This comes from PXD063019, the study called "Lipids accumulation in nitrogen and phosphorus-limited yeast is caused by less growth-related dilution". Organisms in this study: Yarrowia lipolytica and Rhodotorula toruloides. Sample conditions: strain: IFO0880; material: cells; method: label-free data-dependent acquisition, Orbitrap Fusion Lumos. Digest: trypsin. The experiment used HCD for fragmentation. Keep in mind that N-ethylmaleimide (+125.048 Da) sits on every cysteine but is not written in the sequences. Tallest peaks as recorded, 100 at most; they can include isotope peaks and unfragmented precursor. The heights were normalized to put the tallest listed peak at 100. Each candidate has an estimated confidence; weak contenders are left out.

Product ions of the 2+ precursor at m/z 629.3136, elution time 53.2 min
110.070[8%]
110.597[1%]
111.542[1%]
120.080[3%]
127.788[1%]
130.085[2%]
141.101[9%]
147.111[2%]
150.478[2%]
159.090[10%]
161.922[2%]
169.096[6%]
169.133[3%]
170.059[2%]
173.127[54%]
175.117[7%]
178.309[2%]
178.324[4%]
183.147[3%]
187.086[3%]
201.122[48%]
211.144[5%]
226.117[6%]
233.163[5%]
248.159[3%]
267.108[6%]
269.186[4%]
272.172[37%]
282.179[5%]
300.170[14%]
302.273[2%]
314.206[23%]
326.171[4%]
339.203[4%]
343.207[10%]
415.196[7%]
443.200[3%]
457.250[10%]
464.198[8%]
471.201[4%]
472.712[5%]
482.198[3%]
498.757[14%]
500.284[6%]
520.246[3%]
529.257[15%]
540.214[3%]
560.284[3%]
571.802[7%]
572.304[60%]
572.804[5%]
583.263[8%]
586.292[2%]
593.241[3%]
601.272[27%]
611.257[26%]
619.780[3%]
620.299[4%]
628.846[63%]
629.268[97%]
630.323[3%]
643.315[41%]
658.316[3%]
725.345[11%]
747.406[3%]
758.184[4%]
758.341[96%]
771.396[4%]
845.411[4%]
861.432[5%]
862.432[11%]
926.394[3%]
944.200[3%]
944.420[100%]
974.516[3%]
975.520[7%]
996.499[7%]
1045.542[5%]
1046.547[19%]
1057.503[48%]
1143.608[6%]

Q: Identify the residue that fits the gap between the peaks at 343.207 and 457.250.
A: Observed 114.043, residue mass 114.043, matched to asparagine (N).

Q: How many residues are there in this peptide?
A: 11 residues.

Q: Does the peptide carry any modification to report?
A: The answer is no.

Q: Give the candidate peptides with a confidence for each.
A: SILWDGENPAR (secure, 99%)

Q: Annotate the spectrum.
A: 141.101 int(PA-CO), 159.090 imm(W), 169.096 int(PA), 173.127 a2, 175.117 y1, 201.122 b2, 300.170 int(LW), 314.206 b3, 343.207 y3, 415.196 int(LWD), 457.250 y4, 464.198 y8-NH3^2, 472.712 y8^2, 500.284 b4, 520.246 y9-H2O^2, 529.257 y9^2, 586.292 y5, 643.315 y6, 758.341 y7, 944.420 y8, 1057.503 y9

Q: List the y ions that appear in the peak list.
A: y1, y3, y4, y5, y6, y7, y8 and y9.

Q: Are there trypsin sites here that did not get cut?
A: It has none.